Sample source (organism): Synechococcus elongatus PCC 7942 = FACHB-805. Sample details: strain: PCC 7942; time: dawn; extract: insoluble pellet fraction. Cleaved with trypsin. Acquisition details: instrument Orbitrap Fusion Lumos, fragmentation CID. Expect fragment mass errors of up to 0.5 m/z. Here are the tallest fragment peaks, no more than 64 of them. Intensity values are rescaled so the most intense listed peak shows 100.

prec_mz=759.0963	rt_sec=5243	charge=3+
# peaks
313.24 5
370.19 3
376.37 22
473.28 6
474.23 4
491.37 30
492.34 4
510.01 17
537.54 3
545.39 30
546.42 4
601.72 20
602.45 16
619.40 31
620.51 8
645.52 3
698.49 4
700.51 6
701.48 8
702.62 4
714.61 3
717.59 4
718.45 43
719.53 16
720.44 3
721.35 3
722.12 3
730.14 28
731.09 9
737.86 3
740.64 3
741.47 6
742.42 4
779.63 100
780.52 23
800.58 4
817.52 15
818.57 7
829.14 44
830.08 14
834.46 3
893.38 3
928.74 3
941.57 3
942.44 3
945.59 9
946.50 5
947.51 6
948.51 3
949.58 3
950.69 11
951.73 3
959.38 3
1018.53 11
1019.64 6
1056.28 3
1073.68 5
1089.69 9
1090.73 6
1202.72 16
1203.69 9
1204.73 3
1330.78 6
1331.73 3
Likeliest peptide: (+229.16)-TGM(+15.99)LADLAALQQVVQDK(+229.16)
Estimated confidence: very strong
Mods: a TMT 6/10/11-plex tag on the N-terminus, oxidation on M3 and a TMT 6/10/11-plex tag on K17 | Formula: C93[13C]8H173N23[15N]2O31S | Calculated monoisotopic mass: 2274.2659 Da | Share of listed intensity explained: 76% | Protein match: 6-carboxy-5,6,7,8-tetrahydropterin synthase (SEF0045, Q8KPQ0) | Position in protein: 204-220 | Neutral mass: 2274.267 Da
Annotation: 370.19 = b2-H2O, 376.37 = y1, 491.37 = y2, 492.34 = y2 iso1, 510.01 = b8 2+, 545.39 = b9 2+, 601.72 = b10 2+, 619.40 = y3, 620.51 = y3 iso1, 700.51 = y4-H2O, 701.48 = y4-NH3 or b5-H2O, 718.45 = y4, 730.14 = b12 2+, 779.63 = b13 2+, 800.58 = y5-NH3, 817.52 = y5, 818.57 = y5 iso1, 829.14 = b14 2+, 834.46 = b6, 941.57 = b16-H2O 2+, 945.59 = y6, 946.50 = y6 iso1, 947.51 = b7, 948.51 = b7 iso1, 950.69 = b16 2+, 1018.53 = b8, 1019.64 = b8 iso1, 1073.68 = y7, 1089.69 = b9, 1090.73 = b9 iso1, 1202.72 = b10, 1203.69 = b10 iso1, 1330.78 = b11, 1331.73 = b11 iso1